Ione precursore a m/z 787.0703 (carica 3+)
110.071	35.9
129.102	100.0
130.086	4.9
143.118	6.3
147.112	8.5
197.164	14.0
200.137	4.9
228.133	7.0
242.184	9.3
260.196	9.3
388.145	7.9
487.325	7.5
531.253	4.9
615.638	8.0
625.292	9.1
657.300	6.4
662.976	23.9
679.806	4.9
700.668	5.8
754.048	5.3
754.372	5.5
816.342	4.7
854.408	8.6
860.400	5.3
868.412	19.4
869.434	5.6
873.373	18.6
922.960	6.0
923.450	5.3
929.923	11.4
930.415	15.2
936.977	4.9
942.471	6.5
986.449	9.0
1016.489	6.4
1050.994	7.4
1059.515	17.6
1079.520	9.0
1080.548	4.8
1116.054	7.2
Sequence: KLSGENISTSGERDNFHNLLK 0.90
Elemental formula: C100H163N31O35
Theoretical neutral mass: 2358.1928 Da
Precursor error: -1.6 ppm
Bond coverage: 7 of 20
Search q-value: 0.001
Measured neutral mass: 2358.189 Da
Residues whose order the peaks leave open: S3-E5, N6-F16, N18-L19
Fragment ions:
110.071	35.9 "H immonium"
129.102	100.0 "y1-H2O"
130.086	4.9 "y1-NH3"
143.118	6.3 "unassigned"
147.112	8.5 "y1"
197.164	14.0 "unassigned"
200.137	4.9 "unassigned"
228.133	7.0 "unassigned"
242.184	9.3 "b2"
260.196	9.3 "y2"
388.145	7.9 "SGEN internal"
487.325	7.5 "y4"
531.253	4.9 "unassigned"
615.638	8.0 "unassigned"
625.292	9.1 "unassigned"
657.300	6.4 "unassigned"
662.976	23.9 "unassigned"
679.806	4.9 "unassigned"
700.668	5.8 "unassigned"
754.048	5.3 "unassigned"
754.372	5.5 "unassigned"
816.342	4.7 "unassigned"
854.408	8.6 "unassigned"
860.400	5.3 "unassigned"
868.412	19.4 "b16 2+"
869.434	5.6 "unassigned"
873.373	18.6 "unassigned"
922.960	6.0 "y16 2+"
923.450	5.3 "unassigned"
929.923	11.4 "unassigned"
930.415	15.2 "unassigned"
936.977	4.9 "unassigned"
942.471	6.5 "unassigned"
986.449	9.0 "unassigned"
1016.489	6.4 "unassigned"
1050.994	7.4 "y19-NH3 2+"
1059.515	17.6 "y19 2+"
1079.520	9.0 "unassigned"
1080.548	4.8 "unassigned"
1116.054	7.2 "y20 2+"

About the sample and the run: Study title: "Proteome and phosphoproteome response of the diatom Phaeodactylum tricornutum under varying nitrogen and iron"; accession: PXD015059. Experimental condition: organism: Phaeodactylum tricornutum; material: cells. Digest: trypsin. Instrument of acquisition: LTQ Orbitrap Velos.